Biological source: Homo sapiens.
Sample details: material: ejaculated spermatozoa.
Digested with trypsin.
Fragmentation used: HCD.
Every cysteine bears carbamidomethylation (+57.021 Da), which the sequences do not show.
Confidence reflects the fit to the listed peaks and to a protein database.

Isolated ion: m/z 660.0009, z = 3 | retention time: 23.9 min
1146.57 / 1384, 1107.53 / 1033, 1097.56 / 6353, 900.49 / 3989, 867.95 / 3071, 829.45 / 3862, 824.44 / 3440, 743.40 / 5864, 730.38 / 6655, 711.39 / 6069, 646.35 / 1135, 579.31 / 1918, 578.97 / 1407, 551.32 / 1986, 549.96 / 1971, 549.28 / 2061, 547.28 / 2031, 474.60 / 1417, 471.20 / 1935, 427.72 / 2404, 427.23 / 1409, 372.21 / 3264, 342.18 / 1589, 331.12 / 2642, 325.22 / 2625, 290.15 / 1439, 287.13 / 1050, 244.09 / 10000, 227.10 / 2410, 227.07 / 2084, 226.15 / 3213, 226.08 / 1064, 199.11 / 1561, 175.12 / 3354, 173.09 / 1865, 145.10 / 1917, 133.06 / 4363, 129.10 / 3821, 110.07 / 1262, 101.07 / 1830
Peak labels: y1 = 175.12, y2 = 290.15, y4 = 547.28, y5 = 646.35, y6 = 743.40, y6^2 = 372.21, y9 = 1097.56, y9^2 = 549.28, y12^2 = 711.39, y14^2 = 824.44, y14^3 = 549.96, y15^2 = 867.95, y15^3 = 578.97, b2 = 244.09, b3 = 331.12, b10 = 1107.53, y7-18^2 = 427.23, y7-17^2 = 427.72, b2-18 = 226.08, b2-17 = 227.07, int. PE-28 = 199.11, int. PK = 226.15, int. PE = 227.10, int. PKV = 325.22, int. PEPKV = 551.32, immonium Q = 101.07, y15^3 isotope = 579.31
Peptide call: DQSPEPKVPEQPVKEDR - 99%
PTMs: none; Elemental formula: C84H136N24O31; Calculated monoisotopic mass: 1976.9803 Da; Share of listed intensity explained: 69%; Taxon: Homo sapiens; Observed mass: 1976.981 Da; Residues the ladder does not order: D1-Q2, P4-E5, P6-V8, P9-E10, K14-E15